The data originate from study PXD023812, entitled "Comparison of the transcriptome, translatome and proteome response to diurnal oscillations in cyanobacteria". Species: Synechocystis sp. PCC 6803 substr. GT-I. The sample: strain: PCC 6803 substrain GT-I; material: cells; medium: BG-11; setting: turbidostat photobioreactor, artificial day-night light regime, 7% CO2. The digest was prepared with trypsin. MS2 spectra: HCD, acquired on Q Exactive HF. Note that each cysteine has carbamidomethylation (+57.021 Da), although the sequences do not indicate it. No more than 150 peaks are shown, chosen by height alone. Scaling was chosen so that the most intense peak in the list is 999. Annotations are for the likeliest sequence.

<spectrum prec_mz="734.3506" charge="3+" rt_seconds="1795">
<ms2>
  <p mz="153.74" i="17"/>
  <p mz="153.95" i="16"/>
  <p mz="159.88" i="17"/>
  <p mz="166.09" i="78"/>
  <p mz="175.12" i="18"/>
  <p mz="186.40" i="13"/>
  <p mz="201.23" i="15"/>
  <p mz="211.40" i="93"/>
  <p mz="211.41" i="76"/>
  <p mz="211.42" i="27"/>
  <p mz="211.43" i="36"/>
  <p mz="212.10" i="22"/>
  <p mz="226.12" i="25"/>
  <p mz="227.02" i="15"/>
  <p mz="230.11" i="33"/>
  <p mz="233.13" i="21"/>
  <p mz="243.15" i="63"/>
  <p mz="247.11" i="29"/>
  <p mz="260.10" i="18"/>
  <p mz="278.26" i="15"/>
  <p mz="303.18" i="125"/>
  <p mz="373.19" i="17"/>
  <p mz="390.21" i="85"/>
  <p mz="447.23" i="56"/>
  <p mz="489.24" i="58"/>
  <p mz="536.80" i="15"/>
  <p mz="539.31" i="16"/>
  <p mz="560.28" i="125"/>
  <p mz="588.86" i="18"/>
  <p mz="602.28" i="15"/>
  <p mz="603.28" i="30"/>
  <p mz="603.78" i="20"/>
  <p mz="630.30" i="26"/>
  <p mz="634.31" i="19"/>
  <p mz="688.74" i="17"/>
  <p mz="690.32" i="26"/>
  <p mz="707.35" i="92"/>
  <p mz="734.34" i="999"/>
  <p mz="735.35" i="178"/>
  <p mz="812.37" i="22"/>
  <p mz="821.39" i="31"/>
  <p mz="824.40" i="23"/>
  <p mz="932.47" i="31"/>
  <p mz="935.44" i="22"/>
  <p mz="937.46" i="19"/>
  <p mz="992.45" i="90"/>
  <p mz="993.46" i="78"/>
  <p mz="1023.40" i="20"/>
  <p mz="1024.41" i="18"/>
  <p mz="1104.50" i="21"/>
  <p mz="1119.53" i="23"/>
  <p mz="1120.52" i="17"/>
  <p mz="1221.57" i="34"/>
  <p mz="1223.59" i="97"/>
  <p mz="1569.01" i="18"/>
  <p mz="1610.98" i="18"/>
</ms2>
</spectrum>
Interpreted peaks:
| m/z | ion |
|---|---|
| 175.12 | y(1) +R |
| 303.18 | y(2) +Q |
| 489.24 | y(4) +AD |
| 560.28 | y(5) +A |
| 707.35 | y(6) +F |
| 821.39 | y(7) +N |
| 935.44 | y(8) +N |
| 992.45 | y(9) +G |
| 1120.52 | y(10) +Q |
| 1221.57 | y(11) +T |
| 243.15 | b(2) +NK |
| 390.21 | b(3) +F |
| 690.32 | y(6)-NH3 |
| 602.28 | y(11)-H2O 2+ |
| 226.12 | b(2)-NH3 |
| 373.19 | b(3)-NH3 |
| 212.10 | int(TQ-H2O) |
| 230.11 | int(TQ) |
| 993.46 | y(9) 13C |
Peptide: NKFPYTTQTQGNNFAADQR
Chance of being right: 99%
Modifications: none
Elemental formula: C95H141N29O32
Precursor mass error: +0.1 ppm
Intensity explained: 31%
Taxon: Synechocystis sp.
Precursor neutral mass: 2200.030 Da
Specificity: one end was not made by the enzyme
Order not fixed by the main ion series: N1-K2, P4-Q8, A16-D17